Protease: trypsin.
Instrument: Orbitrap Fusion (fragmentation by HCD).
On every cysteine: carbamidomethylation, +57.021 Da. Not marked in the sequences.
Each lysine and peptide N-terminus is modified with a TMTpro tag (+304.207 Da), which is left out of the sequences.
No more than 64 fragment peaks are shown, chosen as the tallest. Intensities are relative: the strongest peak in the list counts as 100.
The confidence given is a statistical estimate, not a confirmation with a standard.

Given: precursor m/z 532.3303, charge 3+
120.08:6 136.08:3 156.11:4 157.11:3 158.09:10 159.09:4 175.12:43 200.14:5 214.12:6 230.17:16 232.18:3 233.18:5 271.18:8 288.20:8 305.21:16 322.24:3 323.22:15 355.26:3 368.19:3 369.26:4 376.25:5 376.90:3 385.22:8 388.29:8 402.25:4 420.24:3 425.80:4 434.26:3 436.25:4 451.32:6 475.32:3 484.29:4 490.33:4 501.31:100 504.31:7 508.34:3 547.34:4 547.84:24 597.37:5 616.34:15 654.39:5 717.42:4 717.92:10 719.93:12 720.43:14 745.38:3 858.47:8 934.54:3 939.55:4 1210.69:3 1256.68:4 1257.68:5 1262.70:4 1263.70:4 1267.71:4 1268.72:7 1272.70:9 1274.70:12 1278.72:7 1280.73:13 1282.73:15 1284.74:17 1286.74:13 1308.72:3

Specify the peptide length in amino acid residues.
Number of residues: 8.

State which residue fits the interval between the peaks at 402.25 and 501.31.
The match is valine (V): gap 99.06, residue mass 99.07.

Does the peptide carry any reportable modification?
The answer is no.

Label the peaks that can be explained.
175.12 y1+; 288.20 y2+; 402.25 y3+; 501.31 y4+; 616.34 y5+; 745.38 y6+; 858.47 y7+; 369.26 b1++; 425.80 b2++; 490.33 b3++; 547.84 b4++; 597.37 b5++; 654.39 b6++; 157.11 y1-H2O+; 158.09 y1-NH3+; 271.18 y2-NH3+; 385.22 y3-NH3+; 484.29 y4-NH3+; 214.12 int VN; 305.21 whole tag

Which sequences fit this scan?
KLEDVNIR
Assignment confidence: 99%

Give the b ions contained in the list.
b1, b2, b3, b4, b5 and b6.

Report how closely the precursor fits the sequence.
Theoretical m/z 532.3306; mass error -0.5 ppm.

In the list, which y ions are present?
y1, y2, y3, y4, y5, y6 and y7.